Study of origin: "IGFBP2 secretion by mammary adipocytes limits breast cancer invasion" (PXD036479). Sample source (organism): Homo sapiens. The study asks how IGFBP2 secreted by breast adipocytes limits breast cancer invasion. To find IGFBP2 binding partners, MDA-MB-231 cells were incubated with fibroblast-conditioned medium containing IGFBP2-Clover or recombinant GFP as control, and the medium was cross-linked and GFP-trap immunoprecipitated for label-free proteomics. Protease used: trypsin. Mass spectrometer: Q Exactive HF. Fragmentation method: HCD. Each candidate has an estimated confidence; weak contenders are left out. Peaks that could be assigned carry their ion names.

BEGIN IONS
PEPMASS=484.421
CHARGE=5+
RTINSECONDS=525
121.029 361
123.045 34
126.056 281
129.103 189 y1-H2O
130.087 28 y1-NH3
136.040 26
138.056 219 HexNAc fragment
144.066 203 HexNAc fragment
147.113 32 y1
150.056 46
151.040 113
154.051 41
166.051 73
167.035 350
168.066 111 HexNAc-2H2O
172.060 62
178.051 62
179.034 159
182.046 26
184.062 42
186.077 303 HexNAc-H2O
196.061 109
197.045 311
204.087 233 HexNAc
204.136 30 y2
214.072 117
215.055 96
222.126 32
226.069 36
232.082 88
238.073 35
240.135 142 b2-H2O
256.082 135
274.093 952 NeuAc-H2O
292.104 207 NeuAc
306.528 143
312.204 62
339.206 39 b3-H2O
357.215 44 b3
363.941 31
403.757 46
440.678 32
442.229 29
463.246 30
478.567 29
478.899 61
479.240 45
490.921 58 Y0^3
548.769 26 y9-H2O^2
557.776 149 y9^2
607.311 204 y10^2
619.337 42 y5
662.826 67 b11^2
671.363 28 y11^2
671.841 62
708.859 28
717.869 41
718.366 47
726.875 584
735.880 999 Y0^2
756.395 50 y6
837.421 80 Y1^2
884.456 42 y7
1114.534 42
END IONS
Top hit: EKVT(O-HexNAc1Hex1NeuAc2)EQHRQMGK
Estimated confidence: very likely, 90%
Formula: C96H160N24O46S | Calculated mass: 2417.0639 Da | Protein's organism: Homo sapiens | Measured neutral mass: 2417.069 Da | Residues the ladder does not order: T4-E5, R8-M10